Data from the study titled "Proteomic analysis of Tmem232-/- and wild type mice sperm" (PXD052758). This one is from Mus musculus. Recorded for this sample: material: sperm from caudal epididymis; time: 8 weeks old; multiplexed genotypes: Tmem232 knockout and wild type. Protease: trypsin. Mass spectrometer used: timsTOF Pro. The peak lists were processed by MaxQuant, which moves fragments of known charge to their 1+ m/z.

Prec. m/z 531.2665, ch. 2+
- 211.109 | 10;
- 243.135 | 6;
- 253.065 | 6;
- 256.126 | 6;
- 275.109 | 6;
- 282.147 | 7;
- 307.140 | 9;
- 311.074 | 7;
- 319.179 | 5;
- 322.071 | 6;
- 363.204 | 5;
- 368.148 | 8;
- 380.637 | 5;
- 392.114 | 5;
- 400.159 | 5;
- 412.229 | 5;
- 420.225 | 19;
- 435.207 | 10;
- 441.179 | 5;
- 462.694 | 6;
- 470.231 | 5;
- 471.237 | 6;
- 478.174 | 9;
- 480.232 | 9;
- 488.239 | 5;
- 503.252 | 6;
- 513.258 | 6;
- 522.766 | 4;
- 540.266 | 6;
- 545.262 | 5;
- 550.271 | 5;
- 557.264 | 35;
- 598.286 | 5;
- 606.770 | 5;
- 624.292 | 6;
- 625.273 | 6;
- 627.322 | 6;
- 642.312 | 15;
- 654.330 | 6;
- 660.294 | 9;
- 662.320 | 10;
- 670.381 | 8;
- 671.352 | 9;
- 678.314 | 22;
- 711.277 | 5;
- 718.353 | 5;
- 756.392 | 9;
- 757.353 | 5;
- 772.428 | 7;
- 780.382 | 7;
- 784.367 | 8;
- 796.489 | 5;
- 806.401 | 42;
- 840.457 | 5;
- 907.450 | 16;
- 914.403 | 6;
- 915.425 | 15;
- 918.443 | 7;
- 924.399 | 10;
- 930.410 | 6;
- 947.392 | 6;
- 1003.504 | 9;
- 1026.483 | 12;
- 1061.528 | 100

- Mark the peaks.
  y2+ +C[Carbamidomethyl]K: 307.140
y3+ +L: 420.225
y5+ +EE: 678.314
y6+ +K: 806.401
y7+ +T: 907.450
b3+ +GPT: 256.126
b5+ +KE: 513.258
b6+ +E: 642.312
b8+ +LC[Carbamidomethyl]: 915.425
y5-H2O+: 660.294
b6-H2O+: 624.292
b6-NH3+: 625.273
prec+: 1061.528

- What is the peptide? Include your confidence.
  GPTKEELC[Carbamidomethyl]K
Est. probability: 0.99